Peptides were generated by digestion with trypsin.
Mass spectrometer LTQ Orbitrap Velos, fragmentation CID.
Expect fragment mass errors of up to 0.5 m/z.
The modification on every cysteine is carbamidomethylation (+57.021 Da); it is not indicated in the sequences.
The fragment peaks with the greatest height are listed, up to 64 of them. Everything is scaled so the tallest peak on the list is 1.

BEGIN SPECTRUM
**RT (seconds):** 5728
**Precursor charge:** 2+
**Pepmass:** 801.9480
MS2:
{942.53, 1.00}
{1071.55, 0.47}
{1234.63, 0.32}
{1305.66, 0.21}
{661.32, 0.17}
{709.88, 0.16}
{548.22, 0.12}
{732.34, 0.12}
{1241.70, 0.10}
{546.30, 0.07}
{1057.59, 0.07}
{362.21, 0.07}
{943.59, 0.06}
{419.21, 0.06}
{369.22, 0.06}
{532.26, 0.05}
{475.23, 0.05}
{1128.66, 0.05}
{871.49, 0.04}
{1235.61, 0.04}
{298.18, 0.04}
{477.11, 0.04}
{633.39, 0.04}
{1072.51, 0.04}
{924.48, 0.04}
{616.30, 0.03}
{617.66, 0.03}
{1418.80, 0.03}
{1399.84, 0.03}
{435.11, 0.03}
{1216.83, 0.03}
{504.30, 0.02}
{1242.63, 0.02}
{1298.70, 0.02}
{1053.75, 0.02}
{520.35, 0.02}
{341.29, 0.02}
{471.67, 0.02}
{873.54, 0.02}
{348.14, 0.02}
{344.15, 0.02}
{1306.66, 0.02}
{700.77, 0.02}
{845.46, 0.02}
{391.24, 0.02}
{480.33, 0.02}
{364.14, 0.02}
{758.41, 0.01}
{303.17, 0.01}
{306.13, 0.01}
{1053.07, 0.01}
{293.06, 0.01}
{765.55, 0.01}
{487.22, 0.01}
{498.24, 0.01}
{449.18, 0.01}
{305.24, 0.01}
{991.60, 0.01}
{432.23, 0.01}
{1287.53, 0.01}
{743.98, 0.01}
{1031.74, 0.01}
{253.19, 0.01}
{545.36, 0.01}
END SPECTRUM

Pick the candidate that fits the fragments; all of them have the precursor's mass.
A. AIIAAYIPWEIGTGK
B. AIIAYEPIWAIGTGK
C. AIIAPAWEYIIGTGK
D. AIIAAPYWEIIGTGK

AIIAYEPIWAIGTGK (B).

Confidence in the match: 99%
Ions assigned: 942.53 is y9, 1071.55 is y10, 1234.63 is y11, 1305.66 is y12, 661.32 is b6, 709.88 is y13 2+, 732.34 is y7, 1241.70 is b11, 546.30 is y6, 1057.59 is b9, 362.21 is y4, 943.59 is y9 isotope, 369.22 is b4, 532.26 is b5, 475.23 is y5, 1128.66 is b10, 871.49 is b8, 1235.61 is y11 isotope, 298.18 is b3, 633.39 is a6, 1072.51 is y10 isotope, 924.48 is y9-H2O, 1418.80 is y13, 1399.84 is b13, 504.30 is a5, 1242.63 is b11 isotope, 1298.70 is b12, 341.29 is a4, 1306.66 is y12 isotope, 758.41 is b7